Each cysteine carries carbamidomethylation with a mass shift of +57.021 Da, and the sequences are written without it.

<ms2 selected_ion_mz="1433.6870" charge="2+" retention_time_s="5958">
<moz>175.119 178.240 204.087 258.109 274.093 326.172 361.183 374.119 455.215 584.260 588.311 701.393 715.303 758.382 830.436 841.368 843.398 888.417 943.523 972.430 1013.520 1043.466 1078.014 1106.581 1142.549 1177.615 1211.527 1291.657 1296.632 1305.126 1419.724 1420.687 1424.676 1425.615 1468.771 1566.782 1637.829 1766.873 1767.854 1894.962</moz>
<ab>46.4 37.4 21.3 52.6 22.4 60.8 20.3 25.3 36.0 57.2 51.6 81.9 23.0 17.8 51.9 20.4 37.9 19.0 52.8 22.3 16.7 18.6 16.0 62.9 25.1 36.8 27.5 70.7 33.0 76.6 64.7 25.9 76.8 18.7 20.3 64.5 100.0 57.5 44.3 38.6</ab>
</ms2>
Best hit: EQPLDEEMKEAFQNAYLELGGLGER
P(correct): 99%
Molecular formula: C124H192N32O44S; Monoisotopic mass: 2865.3491 Da; Explained intensity: 80%; Cleavages seen: 18 of 24; Organism: Mus musculus; Measured neutral mass: 2865.359 Da; Order taken from the database: E1-Q2, P3-D5, G20-L22, G23-E24
Interpreted peaks: y1 at 175.119 | y3 at 361.183 | y6 at 588.311 | y7 at 701.393 | y8 at 830.436 | y9 at 943.523 | y10 at 1106.581 | y11 at 1177.615 | y12 at 1291.657 | y13 at 1419.724 | y14 at 1566.782 | y15 at 1637.829 | y16 at 1766.873 | y17 at 1894.962 | y18(2+) at 1013.520 | y19(2+) at 1078.014 | y20(2+) at 1142.549 | y23(2+) at 1305.126 | b2 at 258.109 | b7 at 841.368 | y23-NH3(2+) at 1296.632 | b10-H2O at 1211.527 | parent-H2O(2+) at 1424.676 | internal-PLD at 326.172 | internal-DEE at 374.119 | internal-PLDE at 455.215 | internal-PLDEE at 584.260

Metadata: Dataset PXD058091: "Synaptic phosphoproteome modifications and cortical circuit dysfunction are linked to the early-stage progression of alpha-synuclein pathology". Biological source: Mus musculus. The sample: strain: C57; material: sensorimotor cortex homogenate; treatment: monomeric alpha-synuclein (control); time: 3 months post-injection; extract: phosphopeptide enrichment (PolyMAC). Protein digestion was performed with trypsin. Precursors were fragmented using HCD; instrument: Orbitrap Fusion Lumos.